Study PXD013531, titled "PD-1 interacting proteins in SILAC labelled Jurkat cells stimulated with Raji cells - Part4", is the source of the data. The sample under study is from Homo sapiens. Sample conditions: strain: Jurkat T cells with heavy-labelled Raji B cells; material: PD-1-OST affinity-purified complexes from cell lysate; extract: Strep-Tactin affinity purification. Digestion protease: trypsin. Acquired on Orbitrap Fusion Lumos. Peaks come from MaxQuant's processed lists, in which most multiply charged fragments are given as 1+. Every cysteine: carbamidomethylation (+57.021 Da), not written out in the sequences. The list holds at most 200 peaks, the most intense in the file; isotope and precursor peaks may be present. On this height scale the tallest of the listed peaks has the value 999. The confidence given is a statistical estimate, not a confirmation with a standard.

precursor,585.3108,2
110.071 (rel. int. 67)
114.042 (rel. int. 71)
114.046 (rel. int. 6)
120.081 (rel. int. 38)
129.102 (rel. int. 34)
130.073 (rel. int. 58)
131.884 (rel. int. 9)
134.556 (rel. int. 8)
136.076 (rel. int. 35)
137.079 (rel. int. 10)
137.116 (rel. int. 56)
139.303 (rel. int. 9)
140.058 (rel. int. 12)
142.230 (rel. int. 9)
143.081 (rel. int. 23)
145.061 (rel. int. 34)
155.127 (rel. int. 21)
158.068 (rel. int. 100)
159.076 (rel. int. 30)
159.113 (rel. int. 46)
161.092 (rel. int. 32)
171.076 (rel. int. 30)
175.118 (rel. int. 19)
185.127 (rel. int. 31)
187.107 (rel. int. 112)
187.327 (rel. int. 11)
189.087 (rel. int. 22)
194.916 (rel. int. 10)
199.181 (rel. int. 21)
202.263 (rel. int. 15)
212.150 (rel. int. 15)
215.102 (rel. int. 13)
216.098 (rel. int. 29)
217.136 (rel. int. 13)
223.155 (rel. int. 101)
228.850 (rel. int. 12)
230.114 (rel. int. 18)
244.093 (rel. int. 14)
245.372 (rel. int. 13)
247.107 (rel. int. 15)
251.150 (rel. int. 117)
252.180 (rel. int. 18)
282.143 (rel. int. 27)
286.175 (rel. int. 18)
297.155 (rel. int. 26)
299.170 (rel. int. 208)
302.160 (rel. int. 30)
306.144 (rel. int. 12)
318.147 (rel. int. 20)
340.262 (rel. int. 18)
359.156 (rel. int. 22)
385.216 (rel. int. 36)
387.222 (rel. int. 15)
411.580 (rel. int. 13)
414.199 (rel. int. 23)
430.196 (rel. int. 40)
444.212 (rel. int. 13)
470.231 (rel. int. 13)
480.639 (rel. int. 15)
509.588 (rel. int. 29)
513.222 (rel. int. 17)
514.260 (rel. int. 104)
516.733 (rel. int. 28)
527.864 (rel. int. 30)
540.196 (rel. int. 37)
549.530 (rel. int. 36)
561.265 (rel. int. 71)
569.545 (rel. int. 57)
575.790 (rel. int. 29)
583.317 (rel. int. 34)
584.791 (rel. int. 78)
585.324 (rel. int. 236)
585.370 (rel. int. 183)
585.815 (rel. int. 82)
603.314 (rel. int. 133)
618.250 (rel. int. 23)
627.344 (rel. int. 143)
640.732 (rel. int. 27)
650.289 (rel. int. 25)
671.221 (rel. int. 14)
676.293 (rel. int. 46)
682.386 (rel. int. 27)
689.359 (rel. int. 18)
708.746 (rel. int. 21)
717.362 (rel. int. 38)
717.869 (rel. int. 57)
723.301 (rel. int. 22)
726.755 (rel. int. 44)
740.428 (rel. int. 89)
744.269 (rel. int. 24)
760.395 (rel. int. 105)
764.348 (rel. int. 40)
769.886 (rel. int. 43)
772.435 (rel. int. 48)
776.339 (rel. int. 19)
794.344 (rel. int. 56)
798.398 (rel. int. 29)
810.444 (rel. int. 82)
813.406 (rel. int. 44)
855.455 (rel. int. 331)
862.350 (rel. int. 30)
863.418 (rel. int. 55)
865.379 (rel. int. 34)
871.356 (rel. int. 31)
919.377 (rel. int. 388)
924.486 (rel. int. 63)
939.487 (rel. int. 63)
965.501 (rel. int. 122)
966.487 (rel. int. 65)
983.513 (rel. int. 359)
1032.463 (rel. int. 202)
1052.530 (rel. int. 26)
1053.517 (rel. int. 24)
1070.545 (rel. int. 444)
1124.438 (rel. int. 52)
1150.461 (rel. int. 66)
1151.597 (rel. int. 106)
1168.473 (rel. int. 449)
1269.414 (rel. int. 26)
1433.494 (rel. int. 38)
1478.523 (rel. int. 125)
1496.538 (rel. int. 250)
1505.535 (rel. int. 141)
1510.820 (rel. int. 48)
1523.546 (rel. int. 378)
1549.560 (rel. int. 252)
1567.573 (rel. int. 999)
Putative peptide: VSQDLIETEK(+8.01) - 0.99
Formula: C43[13C]6H84N10[15N]2O20
Explained intensity: 22%
From protein: Isoform 4 of Inhibitor of nuclear factor kappa-B kinase-interacting protein (IKBIP, Q70UQ0-4)
Position in protein: 286-295
Protein's organism: Homo sapiens
Observed mass: 1168.607 Da
What each peak is: y1-H2O (137.116), y1 (155.127), a2 (159.113), b2 (187.107), b3-H2O (297.155), y3 (385.216), b4 (430.196), int. SQDL (444.212), y4 (514.260), y5 (627.344), y6 (740.428), y7 (855.455), y8-H2O (965.501), y8-NH3 (966.487), y8 (983.513), y9-H2O (1052.530), y9-NH3 (1053.517), y9 (1070.545)